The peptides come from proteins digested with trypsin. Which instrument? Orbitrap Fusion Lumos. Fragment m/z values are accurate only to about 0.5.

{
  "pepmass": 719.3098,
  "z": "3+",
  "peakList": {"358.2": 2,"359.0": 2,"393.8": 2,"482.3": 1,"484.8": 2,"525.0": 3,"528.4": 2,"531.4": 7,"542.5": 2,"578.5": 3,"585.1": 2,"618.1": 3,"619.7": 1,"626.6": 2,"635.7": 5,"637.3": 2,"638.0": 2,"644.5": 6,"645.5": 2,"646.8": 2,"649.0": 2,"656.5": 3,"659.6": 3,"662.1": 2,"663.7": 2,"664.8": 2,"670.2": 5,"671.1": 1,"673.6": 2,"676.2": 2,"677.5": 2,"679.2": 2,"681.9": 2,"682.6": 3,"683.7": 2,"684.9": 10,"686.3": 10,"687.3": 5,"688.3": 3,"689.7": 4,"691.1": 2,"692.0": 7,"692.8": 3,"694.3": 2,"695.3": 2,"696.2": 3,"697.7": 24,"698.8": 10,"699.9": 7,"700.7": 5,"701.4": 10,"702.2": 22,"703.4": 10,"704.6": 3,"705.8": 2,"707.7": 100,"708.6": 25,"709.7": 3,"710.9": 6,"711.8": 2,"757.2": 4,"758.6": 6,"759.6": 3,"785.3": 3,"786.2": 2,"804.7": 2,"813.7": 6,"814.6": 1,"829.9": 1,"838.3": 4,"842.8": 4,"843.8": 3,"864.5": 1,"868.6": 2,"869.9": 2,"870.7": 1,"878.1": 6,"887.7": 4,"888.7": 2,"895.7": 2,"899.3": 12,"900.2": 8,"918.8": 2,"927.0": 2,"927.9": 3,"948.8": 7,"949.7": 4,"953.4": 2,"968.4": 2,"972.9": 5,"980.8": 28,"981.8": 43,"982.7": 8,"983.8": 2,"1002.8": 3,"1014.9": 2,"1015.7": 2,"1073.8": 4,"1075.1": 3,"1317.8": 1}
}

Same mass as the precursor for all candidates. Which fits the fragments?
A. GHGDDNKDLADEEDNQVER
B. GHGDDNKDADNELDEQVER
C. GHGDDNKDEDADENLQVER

C: GHGDDNKDEDADENLQVER.

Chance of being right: 99%
Peaks accounted for:
ion	m/z
b_9++	484.8
y_4	531.4
b_10++	542.5
y_5	644.5
y_5 13C	645.5
y_11++	659.6
y_6	758.6
y_6 13C	759.6
y_7	887.7
y_7 13C	888.7
y_17++	981.8